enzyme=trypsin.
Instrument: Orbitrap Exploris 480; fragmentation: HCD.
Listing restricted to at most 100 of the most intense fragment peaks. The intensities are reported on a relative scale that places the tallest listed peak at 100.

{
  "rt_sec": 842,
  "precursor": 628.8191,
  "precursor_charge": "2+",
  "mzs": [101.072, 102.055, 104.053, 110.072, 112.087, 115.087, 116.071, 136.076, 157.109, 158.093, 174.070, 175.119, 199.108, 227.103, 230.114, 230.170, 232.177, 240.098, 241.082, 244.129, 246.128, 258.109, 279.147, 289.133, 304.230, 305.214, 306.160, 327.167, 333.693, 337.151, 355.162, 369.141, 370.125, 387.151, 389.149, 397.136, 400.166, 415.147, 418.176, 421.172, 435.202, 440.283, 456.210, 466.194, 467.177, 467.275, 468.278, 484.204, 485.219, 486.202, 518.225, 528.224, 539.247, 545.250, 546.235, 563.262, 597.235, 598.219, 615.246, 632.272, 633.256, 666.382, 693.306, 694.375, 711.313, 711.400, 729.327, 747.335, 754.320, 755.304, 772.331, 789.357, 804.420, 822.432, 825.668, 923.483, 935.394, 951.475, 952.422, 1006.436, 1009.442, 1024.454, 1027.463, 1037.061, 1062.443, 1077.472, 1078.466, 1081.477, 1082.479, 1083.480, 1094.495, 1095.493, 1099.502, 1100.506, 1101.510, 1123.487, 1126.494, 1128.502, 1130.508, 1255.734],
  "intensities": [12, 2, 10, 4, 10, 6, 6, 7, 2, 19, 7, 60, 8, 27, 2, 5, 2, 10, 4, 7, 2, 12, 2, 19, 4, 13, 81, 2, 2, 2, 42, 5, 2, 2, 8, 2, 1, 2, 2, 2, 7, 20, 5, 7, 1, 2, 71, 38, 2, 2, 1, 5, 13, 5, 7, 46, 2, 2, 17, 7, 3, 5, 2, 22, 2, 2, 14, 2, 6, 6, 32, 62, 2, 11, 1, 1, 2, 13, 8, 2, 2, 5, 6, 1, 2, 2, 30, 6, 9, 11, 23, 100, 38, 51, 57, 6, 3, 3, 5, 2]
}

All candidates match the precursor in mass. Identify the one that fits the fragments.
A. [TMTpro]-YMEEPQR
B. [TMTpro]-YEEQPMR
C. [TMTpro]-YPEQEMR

(C)
b and y ions matched: 3 for A, 5 for B and 9 for C.

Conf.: 0.98
Fragment assignments: 306.16 -> y2, 468.28 -> b1, 789.36 -> y6, 175.12 -> y1, 563.26 -> y4, 355.16 -> int PEQ, 484.20 -> int PEQE, 772.33 -> y6-NH3, 227.10 -> int PE, 694.38 -> b3, 440.28 -> a1, 289.13 -> y2-NH3, 158.09 -> y1-NH3, 615.25 -> int PEQEM, 951.48 -> b5, 305.21 -> intact tag, 258.11 -> int EQ, 101.07 -> Imm-Q, 822.43 -> b4, 104.05 -> Imm-M, 112.09 -> Imm-R-NH3, 240.10 -> int EQ-H2O, 199.11 -> int PE-CO, 389.15 -> int QEM, 435.20 -> y3, 136.08 -> Imm-Y, 546.24 -> y4-NH3, 369.14 -> int EQE-H2O, 666.38 -> a3, 545.25 -> y4-H2O, 157.11 -> y1-H2O, 102.06 -> Imm-E, 387.15 -> int EQE, 230.11 -> int EQ-CO, 337.15 -> int PEQ-H2O, 804.42 -> b4-H2O, 418.18 -> y3-NH3, 923.48 -> a5